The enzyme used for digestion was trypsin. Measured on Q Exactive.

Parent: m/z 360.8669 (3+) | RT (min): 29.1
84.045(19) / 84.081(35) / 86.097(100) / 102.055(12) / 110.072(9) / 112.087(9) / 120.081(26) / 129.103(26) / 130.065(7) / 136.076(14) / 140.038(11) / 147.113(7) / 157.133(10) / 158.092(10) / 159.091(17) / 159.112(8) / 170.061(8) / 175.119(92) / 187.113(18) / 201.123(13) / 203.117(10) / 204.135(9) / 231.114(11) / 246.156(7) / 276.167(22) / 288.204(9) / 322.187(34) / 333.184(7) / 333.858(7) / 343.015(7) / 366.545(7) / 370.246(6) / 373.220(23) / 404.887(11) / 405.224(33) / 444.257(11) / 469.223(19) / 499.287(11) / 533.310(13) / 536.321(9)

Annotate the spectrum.
175.119 = y1, 322.187 = y2, 469.223 = y3, 370.246 = b3, 499.287 = b4, 158.092 = y1-NH3, 405.224 = y3-CH4SO, 84.045 = Imm-E-H2O, 84.081 = Imm-K-NH3, 86.097 = Imm-L/I, 102.055 = Imm-E, 112.087 = Imm-R-NH3, 120.081 = Imm-F

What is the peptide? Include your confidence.
KLQELM[+15.9949]FR
Probability correct: 99%
Next best: -

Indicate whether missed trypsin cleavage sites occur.
Missed cleavages: 1; C-terminal to K1.

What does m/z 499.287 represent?
The ion at m/z 499.287 is b4, corresponding to the first 4 residues (KLQE), charge 1+.

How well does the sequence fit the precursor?
Since the calculated m/z is 360.8672, the error works out to -0.8 ppm.

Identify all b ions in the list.
b3 and b4.